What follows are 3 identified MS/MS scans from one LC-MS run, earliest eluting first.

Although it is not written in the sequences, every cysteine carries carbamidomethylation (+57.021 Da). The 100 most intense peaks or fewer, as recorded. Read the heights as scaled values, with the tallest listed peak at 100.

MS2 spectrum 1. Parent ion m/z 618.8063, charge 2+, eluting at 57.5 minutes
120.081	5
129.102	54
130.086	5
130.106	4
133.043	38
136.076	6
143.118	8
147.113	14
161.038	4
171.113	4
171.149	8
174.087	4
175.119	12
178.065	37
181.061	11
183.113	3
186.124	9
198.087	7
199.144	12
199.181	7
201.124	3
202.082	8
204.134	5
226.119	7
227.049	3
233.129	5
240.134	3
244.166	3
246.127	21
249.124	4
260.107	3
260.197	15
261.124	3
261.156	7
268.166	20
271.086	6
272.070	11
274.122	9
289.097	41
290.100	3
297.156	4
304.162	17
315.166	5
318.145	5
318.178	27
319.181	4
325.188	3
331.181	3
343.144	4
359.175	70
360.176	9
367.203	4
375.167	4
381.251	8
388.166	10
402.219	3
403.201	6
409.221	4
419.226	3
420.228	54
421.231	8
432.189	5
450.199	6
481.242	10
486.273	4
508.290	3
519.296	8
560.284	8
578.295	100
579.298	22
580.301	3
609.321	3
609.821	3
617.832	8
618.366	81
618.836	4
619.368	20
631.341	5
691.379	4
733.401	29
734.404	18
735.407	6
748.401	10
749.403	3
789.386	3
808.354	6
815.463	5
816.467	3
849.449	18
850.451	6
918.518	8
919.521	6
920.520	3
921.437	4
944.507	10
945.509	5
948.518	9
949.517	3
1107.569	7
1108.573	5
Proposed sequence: CQVTGIPYGGGK, very high, 99%
Precursor error: +1.0 ppm
Assignments: 578.295 y6, 129.102 y1-H2O, 289.097 b2, 133.043 a1, 318.178 y4, 579.298 y6+i, 268.166 int. GIP, 849.449 y9, 147.113 y1, 272.070 b2-NH3, 748.401 y8, 481.242 y5, 388.166 b3, 948.518 y10, 186.124 y2-H2O, 261.156 y3, 271.086 b2-H2O, 136.076 imm. Y, 850.451 y9+i, 318.145 int. PYG, 130.086 y1-NH3, 432.189 int. PYGGG, 204.134 y2, 319.181 y4+i, 691.379 y7, 130.106 y1-H2O+i, 375.167 int. PYGG, 749.403 y8+i, 949.517 y10+i, 580.301 y6+2i, 290.100 b2+i

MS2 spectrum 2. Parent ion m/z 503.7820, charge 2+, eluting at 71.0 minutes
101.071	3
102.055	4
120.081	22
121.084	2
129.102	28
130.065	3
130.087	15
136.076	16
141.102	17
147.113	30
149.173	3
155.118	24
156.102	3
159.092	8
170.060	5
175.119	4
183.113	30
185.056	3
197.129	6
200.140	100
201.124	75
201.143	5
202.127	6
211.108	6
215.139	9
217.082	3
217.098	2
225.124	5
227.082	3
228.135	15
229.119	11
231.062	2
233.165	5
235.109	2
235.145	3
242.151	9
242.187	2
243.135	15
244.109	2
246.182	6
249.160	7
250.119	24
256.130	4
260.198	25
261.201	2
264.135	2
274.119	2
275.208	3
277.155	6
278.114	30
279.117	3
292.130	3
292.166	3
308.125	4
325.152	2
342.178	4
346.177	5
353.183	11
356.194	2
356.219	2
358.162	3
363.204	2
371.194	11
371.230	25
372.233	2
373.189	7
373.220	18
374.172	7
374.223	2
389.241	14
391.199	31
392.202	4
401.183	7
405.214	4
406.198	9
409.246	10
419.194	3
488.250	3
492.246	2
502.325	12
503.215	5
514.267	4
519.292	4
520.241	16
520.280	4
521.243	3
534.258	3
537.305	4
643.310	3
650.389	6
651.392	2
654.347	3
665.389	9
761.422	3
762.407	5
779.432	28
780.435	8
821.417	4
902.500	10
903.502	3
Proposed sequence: NINYIEIK, very high, 98%
Precursor error: -0.0 ppm
Assignments: 200.140 a2, 391.199 int. INY, 147.113 y1, 779.432 y6, 129.102 y1-H2O, 371.230 y3-H2O, 260.198 y2, 520.241 int. NYIE, 136.076 imm. Y, 130.087 y1-NH3, 228.135 b2, 389.241 y3, 665.389 y5, 406.198 int. YIE, 780.435 y6+i, 211.108 b2-NH3, 201.143 a2+i, 762.407 y6-NH3, 102.055 imm. E, 342.178 b3, 392.202 int. INY+i, 761.422 y6-H2O, 521.243 int. NYIE+i, 242.187 y2-H2O, 372.233 y3-H2O+i, 325.152 b3-NH3, 261.201 y2+i, 356.219 int. IEI

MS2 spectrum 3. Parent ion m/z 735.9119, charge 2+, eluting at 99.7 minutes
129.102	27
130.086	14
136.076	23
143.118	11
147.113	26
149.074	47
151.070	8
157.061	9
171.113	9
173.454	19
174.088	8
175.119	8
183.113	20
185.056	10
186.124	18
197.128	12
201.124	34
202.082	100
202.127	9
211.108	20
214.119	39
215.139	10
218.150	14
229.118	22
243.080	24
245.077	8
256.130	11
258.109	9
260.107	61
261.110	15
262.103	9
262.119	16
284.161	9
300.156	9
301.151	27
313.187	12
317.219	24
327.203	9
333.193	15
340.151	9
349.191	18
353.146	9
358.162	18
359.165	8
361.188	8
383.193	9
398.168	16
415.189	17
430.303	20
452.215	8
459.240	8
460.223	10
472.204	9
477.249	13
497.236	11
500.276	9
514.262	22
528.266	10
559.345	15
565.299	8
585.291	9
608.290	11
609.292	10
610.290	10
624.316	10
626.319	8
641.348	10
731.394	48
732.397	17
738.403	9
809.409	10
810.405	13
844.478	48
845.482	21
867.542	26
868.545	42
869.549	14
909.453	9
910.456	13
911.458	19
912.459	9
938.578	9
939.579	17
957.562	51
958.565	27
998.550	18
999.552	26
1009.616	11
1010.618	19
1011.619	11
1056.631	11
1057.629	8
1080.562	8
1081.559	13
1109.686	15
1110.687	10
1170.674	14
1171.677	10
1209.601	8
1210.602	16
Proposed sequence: SNVNVILGDELGIK, very high, 99%
Precursor error: +0.2 ppm
Assignments: 202.082 b2, 957.562 y9, 731.394 y7, 844.478 y8, 301.151 b3, 958.565 y9+i, 129.102 y1-H2O, 147.113 y1, 317.219 y3, 514.262 b5, 845.482 y8+i, 430.303 y4, 358.162 int. DEL, 732.397 y7+i, 398.168 b4-NH3, 559.345 y5, 1170.674 y11, 130.086 y1-NH3, 313.187 int. VNV, 497.236 b5-NH3, 1056.631 y10, 1171.677 y11+i, 185.056 b2-NH3, 300.156 int. ELG, 327.203 int. NVI, 340.151 int. DEL-H2O, 1057.629 y10+i, 174.088 a2, 359.165 int. DEL+i
Apparently also in the isolation window: MQEGLTSLMQMAK, charge 2, m/z 734.36; its peaks: 218.150 y2, 260.107 b2, 349.191 y3, 477.249 y4, 608.290 y5, 909.453 y8

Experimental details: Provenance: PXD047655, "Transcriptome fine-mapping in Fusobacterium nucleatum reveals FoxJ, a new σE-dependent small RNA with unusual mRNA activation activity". Organism: Fusobacterium nucleatum subsp. nucleatum ATCC 23726. The sample: strain: ATCC 23726; material: cells; genome: NZ_CP028109.1. Digested with trypsin. Recorded with HCD fragmentation (instrument: Orbitrap Fusion).